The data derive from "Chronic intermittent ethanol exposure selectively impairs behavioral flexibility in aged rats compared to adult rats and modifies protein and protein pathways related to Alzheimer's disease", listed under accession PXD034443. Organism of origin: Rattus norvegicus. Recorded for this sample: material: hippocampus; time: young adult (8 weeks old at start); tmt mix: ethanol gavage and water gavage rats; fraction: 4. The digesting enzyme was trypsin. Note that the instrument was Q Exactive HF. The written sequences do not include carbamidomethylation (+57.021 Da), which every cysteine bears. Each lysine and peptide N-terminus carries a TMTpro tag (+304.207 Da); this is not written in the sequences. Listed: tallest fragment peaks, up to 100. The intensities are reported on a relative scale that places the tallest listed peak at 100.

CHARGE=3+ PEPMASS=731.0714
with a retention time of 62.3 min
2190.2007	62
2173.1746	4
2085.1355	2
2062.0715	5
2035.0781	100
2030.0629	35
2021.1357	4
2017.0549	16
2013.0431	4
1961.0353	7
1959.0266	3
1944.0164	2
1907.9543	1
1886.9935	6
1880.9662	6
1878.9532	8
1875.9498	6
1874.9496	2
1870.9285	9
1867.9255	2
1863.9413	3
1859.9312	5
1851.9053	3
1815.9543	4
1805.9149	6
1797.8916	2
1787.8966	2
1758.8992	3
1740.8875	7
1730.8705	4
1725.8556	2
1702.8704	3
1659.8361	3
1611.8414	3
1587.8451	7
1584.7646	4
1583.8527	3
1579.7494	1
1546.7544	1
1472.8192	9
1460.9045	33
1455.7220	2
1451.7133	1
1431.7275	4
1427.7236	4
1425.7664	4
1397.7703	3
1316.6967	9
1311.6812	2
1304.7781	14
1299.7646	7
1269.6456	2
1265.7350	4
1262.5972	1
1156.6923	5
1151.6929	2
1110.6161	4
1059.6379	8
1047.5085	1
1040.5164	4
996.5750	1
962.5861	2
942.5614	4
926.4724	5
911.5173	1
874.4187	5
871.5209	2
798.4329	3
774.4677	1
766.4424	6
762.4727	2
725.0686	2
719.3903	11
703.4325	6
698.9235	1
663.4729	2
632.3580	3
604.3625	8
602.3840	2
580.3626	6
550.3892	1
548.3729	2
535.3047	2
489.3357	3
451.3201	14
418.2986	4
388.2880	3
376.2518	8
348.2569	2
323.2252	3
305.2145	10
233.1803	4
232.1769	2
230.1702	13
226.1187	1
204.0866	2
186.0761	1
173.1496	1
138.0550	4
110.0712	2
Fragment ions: [(451.3201, "y1 +K"), (580.3626, "y2 +E"), (766.4424, "y3 +W"), (926.4724, "y4 +C"), (1040.5164, "y5 +N"), (1472.8192, "y6 +K"), (1587.8451, "y7 +D"), (1702.8704, "y8 +D"), (1815.9543, "y9 +L"), (376.2518, "b1 +A"), (489.3357, "b2 +L"), (604.3625, "b3 +D"), (719.3903, "b4 +D"), (1151.6929, "b5 +K"), (1265.7350, "b6 +N"), (1425.7664, "b7 +C"), (1611.8414, "b8 +W"), (1740.8875, "b9 +E"), (348.2569, "a1"), (1397.7703, "a7"), (1583.8527, "a8"), (725.0686, "prec-H2O+++"), (305.2145, "tag ion")]
Rank 1: ALDDKNCWEK
Chance of being right: 99%
Other contenders: n/a
Chemical formula: C78[13C]21H158N18[15N]6O28S | Monoisotopic mass: 2190.1925 Da | Matched intensity: 20% | Cleavages seen: 9 of 9 | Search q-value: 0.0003 | Protein: Coatomer subunit alpha (Copa, G3V6T1) | Protein positions: 670-679